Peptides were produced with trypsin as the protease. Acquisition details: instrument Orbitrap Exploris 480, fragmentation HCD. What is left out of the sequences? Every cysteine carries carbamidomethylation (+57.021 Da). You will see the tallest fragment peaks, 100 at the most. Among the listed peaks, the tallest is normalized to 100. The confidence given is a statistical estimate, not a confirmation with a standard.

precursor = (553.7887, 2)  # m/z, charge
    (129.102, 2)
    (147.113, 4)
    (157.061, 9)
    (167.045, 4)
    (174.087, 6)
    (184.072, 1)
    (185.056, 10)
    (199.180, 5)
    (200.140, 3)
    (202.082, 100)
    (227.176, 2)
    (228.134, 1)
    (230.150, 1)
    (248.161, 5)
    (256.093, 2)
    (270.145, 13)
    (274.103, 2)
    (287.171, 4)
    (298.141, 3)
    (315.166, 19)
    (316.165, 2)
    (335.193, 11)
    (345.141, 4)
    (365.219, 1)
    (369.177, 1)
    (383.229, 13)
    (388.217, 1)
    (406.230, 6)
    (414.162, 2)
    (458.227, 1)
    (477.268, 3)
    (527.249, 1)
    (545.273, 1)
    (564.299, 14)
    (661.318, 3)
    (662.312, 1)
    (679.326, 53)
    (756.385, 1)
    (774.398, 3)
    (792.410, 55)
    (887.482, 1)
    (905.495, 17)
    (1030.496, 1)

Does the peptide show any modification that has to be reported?
No, none.

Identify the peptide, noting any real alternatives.
SNIIDSAASTK [very strong]

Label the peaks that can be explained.
129.102 y1-H2O | 147.113 y1 | 174.087 a2 | 184.072 b2-H2O | 185.056 b2-NH3 | 199.180 II-CO internal | 200.140 NI-CO internal | 202.082 b2 | 227.176 II internal | 228.134 NI internal | 230.150 y2-H2O | 248.161 y2 | 256.093 DSA-H2O internal | 274.103 DSA internal | 287.171 a3 | 298.141 b3-NH3 | 315.166 b3 | 335.193 y3 | 345.141 DSAA internal | 388.217 y4-H2O | 406.230 y4 | 477.268 y5 | 545.273 precursor-NH3^2 | 564.299 y6 | 661.318 y7-H2O | 679.326 y7 | 774.398 y8-H2O | 792.410 y8 | 887.482 y9-H2O | 905.495 y9

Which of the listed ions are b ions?
b2 and b3.

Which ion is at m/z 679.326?
The signal at m/z 679.326 is annotated y7: the last 7 residues (DSAASTK), charge 1+.